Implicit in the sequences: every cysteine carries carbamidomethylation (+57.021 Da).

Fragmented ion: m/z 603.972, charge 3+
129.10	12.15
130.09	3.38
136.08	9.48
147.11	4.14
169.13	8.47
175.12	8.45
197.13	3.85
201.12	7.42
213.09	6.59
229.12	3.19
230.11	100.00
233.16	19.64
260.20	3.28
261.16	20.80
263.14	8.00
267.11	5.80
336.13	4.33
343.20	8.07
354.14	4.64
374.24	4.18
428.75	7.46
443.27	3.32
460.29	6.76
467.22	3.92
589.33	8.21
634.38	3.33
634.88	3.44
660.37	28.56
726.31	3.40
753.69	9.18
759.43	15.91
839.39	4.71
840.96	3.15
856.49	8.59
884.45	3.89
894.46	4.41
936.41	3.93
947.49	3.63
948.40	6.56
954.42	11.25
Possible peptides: {"ESHLSN(deam)GLDPVAETAIR": "fairly confident, 95%"}
Formula: C76H124N22O29; Calculated monoisotopic mass: 1808.8905 Da; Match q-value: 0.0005; Stretches of unproven order: E1-H3, S5-G7, T14-I16
Explained peaks: 175.12 [y1]; 460.29 [y4]; 589.33 [y5]; 660.37 [y6]; 759.43 [y7]; 856.49 [y8]; 428.75 [y8++]; 354.14 [b3]; 467.22 [b4]; 726.31 [b7]; 839.39 [b8]; 954.42 [b9]; 336.13 [b3-H2O]; 936.41 [b9-H2O]

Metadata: organism=Mus musculus. Experimental condition: material: retina; genotype: wild type; health: healthy; time: postnatal day 38; setting: dark rearing to postnatal day 28, then cyclic light rearing for 9 days; sex: female. Enzymatic digestion was performed using trypsin. Run on Q Exactive, fragmented with HCD.